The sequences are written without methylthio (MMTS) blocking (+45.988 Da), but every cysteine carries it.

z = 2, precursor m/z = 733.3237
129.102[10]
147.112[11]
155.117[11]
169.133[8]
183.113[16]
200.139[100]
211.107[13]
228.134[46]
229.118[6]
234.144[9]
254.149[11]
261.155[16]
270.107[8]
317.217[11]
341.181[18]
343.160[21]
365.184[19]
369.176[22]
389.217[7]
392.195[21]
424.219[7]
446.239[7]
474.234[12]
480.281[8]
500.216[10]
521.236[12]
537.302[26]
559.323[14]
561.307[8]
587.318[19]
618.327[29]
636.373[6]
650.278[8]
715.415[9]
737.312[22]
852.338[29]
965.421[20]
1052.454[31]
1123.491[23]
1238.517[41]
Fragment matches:
mz,ion
147.112,y1 +K
261.155,y3 +GG
392.195,y4 +M
521.236,y5 +E
650.278,y6 +E
737.312,y7 +S
852.338,y8 +D
965.421,y9 +L
1052.454,y10 +S
1123.491,y11 +A
1238.517,y12 +D
228.134,b2 +NL
343.160,b3 +D
129.102,y1-H2O
211.107,b2-NH3
200.139,a2
229.118,internal-LD
Leading candidate: NLDASLDSEEMGGK
Assignment confidence: near certain
Modifications: none | Molecular formula: C58H96N16O26S | Bond coverage: 11 of 13 | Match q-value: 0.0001

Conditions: Source organism: Marchantia polymorpha. Digestion of the proteins employed trypsin. The peptide ions were fragmented by HCD; the mass spectrometer was Orbitrap Exploris 480.